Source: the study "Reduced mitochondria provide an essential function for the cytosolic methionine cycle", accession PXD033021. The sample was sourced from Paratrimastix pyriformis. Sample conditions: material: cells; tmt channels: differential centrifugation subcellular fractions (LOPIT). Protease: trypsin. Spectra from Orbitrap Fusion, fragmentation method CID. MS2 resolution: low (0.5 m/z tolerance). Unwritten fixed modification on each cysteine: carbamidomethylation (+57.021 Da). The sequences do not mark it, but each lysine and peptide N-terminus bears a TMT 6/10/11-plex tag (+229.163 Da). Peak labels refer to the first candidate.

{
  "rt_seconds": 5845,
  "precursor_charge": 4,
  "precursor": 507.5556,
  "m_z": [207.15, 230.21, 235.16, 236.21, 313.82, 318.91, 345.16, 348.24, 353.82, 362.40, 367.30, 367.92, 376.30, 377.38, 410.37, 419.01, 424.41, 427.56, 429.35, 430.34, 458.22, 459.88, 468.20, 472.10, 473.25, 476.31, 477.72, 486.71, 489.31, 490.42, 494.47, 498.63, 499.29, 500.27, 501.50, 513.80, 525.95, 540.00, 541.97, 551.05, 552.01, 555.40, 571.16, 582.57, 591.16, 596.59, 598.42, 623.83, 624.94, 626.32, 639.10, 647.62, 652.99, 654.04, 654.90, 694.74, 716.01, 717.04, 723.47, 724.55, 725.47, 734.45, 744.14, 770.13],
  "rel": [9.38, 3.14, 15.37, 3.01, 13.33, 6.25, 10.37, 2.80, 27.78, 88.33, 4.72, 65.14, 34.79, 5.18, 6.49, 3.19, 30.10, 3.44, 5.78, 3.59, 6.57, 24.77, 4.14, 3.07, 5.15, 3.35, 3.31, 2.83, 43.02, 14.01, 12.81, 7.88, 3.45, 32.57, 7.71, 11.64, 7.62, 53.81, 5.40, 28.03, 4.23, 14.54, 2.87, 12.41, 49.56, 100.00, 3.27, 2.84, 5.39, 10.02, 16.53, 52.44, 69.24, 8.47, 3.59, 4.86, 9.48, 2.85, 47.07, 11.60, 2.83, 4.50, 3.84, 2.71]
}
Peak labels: 376.30 is y1, 489.31 is y2, 626.32 is y3, 313.82 is y3 2+, 723.47 is y4, 362.40 is y4 2+, 555.40 is y7 2+, 591.16 is y8 2+, 647.62 is y9 2+, 716.01 is y10 2+, 429.35 is b3, 500.27 is b4, 734.45 is b6, 367.92 is b6 2+, 424.41 is b7 2+, 459.88 is b8 2+, 540.00 is b9 2+, 596.59 is b10 2+, 652.99 is b11 2+, 513.80 is b13 3+, 377.38 is y1 M+1, 490.42 is y2 M+1, 724.55 is y4 M+1
Interpretation: AGAAPHLACLIPHIK
Conf.: firm
Calculated mass: 2026.1916 Da
Precursor mass error: +0.9 ppm
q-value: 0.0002
Precursor neutral mass: 2026.193 Da
Residues the ladder does not order: A1-A3